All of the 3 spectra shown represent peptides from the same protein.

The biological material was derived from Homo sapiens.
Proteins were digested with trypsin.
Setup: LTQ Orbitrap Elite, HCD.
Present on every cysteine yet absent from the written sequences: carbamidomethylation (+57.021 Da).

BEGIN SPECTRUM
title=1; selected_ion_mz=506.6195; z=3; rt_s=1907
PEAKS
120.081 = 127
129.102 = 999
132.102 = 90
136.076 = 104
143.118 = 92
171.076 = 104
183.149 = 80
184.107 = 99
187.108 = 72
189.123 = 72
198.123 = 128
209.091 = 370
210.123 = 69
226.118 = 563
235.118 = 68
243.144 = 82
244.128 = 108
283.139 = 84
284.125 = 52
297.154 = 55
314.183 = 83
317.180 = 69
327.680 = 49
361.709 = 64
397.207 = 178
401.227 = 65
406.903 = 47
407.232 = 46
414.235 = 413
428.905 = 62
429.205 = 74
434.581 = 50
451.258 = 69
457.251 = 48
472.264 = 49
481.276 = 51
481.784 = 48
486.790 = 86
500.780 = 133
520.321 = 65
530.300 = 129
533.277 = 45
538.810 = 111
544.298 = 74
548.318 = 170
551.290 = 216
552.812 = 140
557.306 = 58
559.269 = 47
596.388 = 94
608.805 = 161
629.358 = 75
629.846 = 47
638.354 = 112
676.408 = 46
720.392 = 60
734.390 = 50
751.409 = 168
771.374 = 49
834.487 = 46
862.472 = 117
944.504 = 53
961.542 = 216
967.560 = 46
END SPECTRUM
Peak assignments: y1 (132.102), y2 (189.123), y3 (317.180), y4 (414.235), y5 (551.290), y7 (751.409), y9 (961.542), y9++ (481.276), y12++ (638.354), b2 (243.144), b3 (314.183), b4 (429.205), b5 (557.306), b6++ (327.680), b9 (967.560), b10++ (552.812), y4-NH3 (397.207), y7-NH3 (734.390), y9-NH3 (944.504), y9-H2O++ (472.264), y12-H2O++ (629.358), y12-NH3++ (629.846), b2-NH3 (226.118), b3-NH3 (297.154), b10-NH3++ (544.298), internal-HP (235.118), internal-DK (244.128), internal-PQG (283.139), internal-PLSIH (548.318)
Ranked matches:
1) NKADKPLSIHPQGI (0.99)

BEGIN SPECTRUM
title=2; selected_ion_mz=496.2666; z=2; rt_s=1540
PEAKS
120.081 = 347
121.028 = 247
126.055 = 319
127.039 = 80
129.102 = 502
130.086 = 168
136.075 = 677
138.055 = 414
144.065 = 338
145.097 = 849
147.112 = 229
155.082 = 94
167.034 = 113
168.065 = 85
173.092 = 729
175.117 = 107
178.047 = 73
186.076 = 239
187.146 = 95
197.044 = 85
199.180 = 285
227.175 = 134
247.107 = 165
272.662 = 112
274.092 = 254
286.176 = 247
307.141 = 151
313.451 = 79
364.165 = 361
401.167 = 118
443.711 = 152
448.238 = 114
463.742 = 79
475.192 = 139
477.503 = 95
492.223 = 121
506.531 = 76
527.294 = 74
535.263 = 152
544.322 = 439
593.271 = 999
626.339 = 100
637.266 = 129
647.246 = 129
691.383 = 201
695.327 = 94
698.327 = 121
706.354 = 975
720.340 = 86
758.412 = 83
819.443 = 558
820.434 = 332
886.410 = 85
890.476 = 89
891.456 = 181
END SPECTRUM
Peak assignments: y1 (147.112), y2 (307.141), y3 (364.165), y4 (492.223), y5 (593.271), y6 (706.354), y7 (819.443), y8 (890.476), b2 (173.092), b3 (286.176), y1-H2O (129.102), y1-NH3 (130.086), y4-NH3 (475.192), b2-H2O (155.082), a2 (145.097), internal-II-CO (199.180), internal-II (227.175)
Ranked matches:
1) TAIITQGCK (0.99)

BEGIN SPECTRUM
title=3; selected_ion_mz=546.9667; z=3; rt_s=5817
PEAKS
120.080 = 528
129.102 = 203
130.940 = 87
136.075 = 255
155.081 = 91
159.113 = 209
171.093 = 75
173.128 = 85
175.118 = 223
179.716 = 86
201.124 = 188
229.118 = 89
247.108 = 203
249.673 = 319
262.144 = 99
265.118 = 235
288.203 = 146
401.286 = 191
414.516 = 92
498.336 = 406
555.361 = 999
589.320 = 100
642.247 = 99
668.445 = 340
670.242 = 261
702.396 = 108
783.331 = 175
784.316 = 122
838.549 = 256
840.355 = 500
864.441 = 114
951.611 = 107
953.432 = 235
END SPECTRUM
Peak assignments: y1 (175.118), y2 (288.203), y3 (401.286), y4 (498.336), y4++ (249.673), y5 (555.361), y6 (668.445), y8 (838.549), b5-H2O (670.242), b6-H2O (783.331), b7-H2O (840.355), b8-H2O (953.432), a2 (265.118), internal-GP (155.081), imm(Y) (136.075)
Ranked matches:
1) EYEEHLGILGPIIR (0.99)

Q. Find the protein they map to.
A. Coagulation factor V (F5, P12259).